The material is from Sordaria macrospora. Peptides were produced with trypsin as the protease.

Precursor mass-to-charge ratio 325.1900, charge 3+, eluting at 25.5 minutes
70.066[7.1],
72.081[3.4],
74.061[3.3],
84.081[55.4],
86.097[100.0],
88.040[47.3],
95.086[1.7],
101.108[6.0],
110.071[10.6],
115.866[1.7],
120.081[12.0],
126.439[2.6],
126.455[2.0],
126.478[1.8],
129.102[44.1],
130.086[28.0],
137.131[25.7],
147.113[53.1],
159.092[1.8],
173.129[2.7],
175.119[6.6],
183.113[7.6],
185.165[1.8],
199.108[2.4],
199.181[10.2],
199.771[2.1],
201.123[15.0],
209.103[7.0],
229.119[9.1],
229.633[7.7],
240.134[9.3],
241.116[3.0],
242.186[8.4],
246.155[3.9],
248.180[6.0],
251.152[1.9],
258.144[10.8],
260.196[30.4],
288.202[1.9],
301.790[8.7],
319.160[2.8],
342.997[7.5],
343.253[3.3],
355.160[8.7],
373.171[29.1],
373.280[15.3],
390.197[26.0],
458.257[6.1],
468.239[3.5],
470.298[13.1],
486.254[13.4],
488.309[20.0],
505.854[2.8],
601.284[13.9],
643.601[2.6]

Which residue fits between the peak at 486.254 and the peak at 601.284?
Here the gap is 115.030, a match for aspartate (D) with its residue mass of 115.027.

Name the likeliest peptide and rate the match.
1) KEDIDLLK	near certain

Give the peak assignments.
74.061 y1 2+, 84.081 imm. K-NH3, 86.097 imm. L/I, 88.040 imm. D, 101.108 a1, 129.102 y1-H2O, 130.086 y1-NH3, 147.113 y1, 201.123 internal DI-CO, 229.119 internal DI, 240.134 b2-H2O, 241.116 b2-NH3, 242.186 y2-H2O, 258.144 b2, 260.196 y2, 355.160 b3-H2O, 373.171 b3, 373.280 y3, 458.257 a4, 468.239 b4-H2O, 470.298 y4-H2O, 486.254 b4, 488.309 y4, 601.284 b5

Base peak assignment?
m/z 86.097, ion imm. L/I, the immonium ion of leucine or isoleucine.

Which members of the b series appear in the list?
b2, b3, b4 and b5.